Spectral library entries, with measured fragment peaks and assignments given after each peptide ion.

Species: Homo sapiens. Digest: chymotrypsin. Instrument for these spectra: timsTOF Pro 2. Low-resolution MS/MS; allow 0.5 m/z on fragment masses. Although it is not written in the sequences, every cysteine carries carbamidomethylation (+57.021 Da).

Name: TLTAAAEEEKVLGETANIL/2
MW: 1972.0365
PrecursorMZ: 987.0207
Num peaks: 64
268.2 5
359.3 11 y3
430.3 6
458.3 10 b5
460.2 6
474.2 8
511.3 15 b6-H2O
529.3 7 b6
530.3 6
531.3 18 y5
532.3 9
568.3 12
569.3 6
570.3 9
587.3 6
606.4 6
640.3 5 b7-H2O
643.4 7 y6-NH3
658.4 6 b7
659.4 6
660.4 6 y6
685.4 10
699.4 10 y7-H2O
700.4 6
717.4 21 y7
718.4 12 y7 isotope
738.3 5
740.8 5
764.4 5
772.4 5
798.9 18
799.4 16
808.4 10
815.4 6
830.5 12 y8
831.5 7 y8 isotope
833.4 7
850.9 5
851.4 5
856.4 9
856.9 5
864.9 58 b17++
865.4 29
865.9 24
866.4 10
880.5 5
886.4 5
907.5 8
908.0 8
913.0 9
921.5 75 b18++
922.0 100
922.5 32
960.5 5
978.1 6 prec-H2O++
978.5 21
979.0 21
980.0 6
1044.5 7 b10
1143.6 5
1143.6 5 b11
1256.6 10 b12
1257.6 12
1258.6 9
Probability: 0.99